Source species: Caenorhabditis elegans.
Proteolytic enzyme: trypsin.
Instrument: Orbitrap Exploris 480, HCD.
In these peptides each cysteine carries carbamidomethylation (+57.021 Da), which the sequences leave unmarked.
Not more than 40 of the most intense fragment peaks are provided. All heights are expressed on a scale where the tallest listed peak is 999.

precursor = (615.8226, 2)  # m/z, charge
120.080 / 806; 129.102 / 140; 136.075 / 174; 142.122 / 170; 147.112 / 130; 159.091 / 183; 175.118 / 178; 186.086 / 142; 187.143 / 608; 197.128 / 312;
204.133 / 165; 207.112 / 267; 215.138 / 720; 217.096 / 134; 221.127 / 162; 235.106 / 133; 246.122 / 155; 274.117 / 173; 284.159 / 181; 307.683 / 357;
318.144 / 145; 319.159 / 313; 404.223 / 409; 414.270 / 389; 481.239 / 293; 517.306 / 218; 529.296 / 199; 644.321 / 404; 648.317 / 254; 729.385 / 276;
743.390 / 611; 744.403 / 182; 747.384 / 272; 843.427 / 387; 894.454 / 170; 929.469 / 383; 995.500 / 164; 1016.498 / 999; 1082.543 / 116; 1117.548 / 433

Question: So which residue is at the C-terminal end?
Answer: K, lysine.

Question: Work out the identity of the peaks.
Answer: y1 +K = 147.112 | y4 +GPL = 414.270 | y5 +D = 529.296 | y6 +D = 644.321 | y7 +V = 743.390 | y8 +W = 929.469 | y9 +S = 1016.498 | y10 +T = 1117.548 | b2 +IT = 215.138 | y1-H2O = 129.102 | b2-H2O = 197.128 | b3-H2O = 284.159 | a2 = 187.143 | internal SW-CO = 246.122 | internal SW = 274.117 | immonium W = 159.091

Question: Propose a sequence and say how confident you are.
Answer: ITSWVDDGPLK
Certainty: 99%

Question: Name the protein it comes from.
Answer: Cullin-5 (cul-5, Q23639), residues 38 to 48.

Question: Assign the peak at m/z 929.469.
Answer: The signal at m/z 929.469 corresponds to y8, namely the last 8 residues (WVDDGPLK), charge 1+.

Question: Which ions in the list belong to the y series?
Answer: y1, y4, y5, y6, y7, y8, y9 and y10.

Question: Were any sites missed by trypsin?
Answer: Missed cleavages: none.